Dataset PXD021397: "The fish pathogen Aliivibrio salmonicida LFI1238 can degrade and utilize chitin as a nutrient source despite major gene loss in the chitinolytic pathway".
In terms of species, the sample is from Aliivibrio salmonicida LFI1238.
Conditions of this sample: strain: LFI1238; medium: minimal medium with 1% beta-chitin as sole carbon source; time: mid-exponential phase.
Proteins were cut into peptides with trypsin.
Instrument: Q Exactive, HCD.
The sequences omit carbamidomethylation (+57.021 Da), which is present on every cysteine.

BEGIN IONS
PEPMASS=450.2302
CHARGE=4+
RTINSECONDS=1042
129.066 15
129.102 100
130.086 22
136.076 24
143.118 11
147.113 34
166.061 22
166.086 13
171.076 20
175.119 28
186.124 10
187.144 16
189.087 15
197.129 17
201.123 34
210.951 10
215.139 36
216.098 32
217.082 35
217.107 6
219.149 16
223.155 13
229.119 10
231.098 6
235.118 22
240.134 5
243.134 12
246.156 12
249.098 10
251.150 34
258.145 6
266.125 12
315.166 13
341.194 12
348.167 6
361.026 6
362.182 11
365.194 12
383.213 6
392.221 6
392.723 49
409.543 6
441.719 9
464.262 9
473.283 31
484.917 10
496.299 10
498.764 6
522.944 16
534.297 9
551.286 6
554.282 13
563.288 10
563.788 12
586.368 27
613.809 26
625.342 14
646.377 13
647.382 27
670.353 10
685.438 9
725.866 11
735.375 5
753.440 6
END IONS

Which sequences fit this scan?
1. TDIEITENEKELHAR [confident, 99%]

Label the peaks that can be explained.
| m/z | ion |
|---|---|
| 175.119 | y1 |
| 189.087 | a2 |
| 217.082 | b2 |
| 246.156 | y2 |
| 383.213 | y3 |
| 409.543 | y10+++ |
| 496.299 | y4 |
| 498.764 | y8++ |
| 554.282 | b5-H2O |
| 563.288 | y9++ |
| 563.788 | y9++ isotope |
| 613.809 | y10++ |
| 625.342 | y5 |
| 670.353 | y11++ |
| 725.866 | y12-H2O++ |
| 753.440 | y6 |

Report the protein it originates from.
DUF406 family protein (VSAL_II0615, B6ERN6), residues 63 to 77.

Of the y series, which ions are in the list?
y1, y2, y3, y4, y5, y6, y8, y9, y10 and y11.

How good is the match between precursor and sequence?
The calculated m/z comes out at 450.2299, for an error of +0.7 ppm.